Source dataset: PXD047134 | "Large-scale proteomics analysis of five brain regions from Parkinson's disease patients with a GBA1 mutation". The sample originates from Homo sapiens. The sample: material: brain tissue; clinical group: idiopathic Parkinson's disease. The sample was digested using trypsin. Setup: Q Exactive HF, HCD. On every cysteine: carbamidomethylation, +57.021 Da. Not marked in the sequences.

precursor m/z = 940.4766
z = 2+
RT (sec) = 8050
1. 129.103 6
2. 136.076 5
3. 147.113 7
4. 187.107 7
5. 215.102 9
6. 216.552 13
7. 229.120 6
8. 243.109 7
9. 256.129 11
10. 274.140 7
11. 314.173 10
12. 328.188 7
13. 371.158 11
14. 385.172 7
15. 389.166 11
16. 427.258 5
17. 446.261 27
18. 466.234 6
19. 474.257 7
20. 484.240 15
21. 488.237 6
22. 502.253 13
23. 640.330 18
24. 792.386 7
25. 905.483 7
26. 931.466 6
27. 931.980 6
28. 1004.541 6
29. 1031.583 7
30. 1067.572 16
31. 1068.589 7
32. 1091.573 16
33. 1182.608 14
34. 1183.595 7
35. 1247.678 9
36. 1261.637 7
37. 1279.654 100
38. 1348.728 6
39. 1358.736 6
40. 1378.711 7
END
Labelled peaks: y4 (446.261), y10 (1091.573), y12 (1247.678), y8 (905.483), y7 (792.386), b2 (243.109), y1 (147.113), y13 (1348.728), p-H2O(2+) (931.466), p-NH3(2+) (931.980), y1-H2O (129.103), y9 (1004.541)
ID: QNSTTTGVSVIMNTALDK (0.99)
Formula: C77H134N22O30S
Mass error: +1.6 ppm
Share of listed intensity explained: 24%
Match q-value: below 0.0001
Protein match: Serine/threonine-protein kinase DCLK2 (DCLK2, Q8N568)
Position in protein: 680-697
Species: Homo sapiens
Residues whose order the peaks leave open: Q1-N2, S3-T5, G7-V8, M12-T14, A15-D17